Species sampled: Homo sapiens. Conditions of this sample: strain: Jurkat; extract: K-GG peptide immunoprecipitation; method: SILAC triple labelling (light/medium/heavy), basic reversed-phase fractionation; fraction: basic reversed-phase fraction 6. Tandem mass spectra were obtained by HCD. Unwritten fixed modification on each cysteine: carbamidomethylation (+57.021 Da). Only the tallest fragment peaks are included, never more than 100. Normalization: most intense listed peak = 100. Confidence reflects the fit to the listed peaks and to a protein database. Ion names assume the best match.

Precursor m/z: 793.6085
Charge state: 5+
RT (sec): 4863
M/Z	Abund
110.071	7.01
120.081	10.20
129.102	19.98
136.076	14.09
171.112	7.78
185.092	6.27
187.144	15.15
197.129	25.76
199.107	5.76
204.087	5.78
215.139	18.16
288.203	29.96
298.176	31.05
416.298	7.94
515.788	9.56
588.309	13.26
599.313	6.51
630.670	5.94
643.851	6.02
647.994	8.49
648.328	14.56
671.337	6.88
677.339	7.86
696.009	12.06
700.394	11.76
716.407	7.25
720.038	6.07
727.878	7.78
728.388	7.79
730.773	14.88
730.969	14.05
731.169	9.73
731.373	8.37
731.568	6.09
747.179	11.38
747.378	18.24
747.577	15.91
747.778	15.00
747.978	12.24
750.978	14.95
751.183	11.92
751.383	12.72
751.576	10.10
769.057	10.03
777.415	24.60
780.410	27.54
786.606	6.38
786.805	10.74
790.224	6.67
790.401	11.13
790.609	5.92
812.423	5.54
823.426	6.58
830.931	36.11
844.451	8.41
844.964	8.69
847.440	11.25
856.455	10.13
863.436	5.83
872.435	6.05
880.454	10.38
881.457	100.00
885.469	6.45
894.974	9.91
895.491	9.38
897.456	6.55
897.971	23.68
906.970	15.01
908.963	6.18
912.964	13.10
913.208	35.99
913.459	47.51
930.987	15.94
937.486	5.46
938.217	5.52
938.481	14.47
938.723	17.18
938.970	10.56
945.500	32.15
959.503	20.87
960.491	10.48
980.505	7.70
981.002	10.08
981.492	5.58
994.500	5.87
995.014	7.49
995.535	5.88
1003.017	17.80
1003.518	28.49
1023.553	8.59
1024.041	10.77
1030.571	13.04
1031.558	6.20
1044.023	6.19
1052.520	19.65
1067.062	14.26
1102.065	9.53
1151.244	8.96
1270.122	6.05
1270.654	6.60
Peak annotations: y2 at 288.203, y5 at 588.309, y11++ at 643.851, y12++ at 700.394, y13++ at 780.410, y14++ at 830.931, y15++ at 881.457, y16++ at 930.987, y17++ at 959.503, y18++ at 1003.017, b12++ at 671.337, b13++ at 727.878, b14++ at 777.415, b16++ at 856.455, b17++ at 906.970, b18++ at 980.505, b20++ at 1052.520, b21++ at 1102.065, b27+++ at 994.500, y7-NH3 at 812.423, b8-H2O at 844.451, b16-H2O++ at 847.440, b17-H2O++ at 897.971, H immonium at 110.071, F immonium at 120.081, Y immonium at 136.076, b18++ isotope at 981.002, y18++ isotope at 1003.518
Ranked matches:
1. KLTTPTYGDLNHLVSATM[+15.9949]SGVTTCLRFPGQLNADLR	0.90
Modifications: oxidation on M18
Chemical formula: C171H279N49O55S2
Calculated monoisotopic mass: 3962.9983 Da
Mass error: +2.0 ppm
Intensity explained: 38%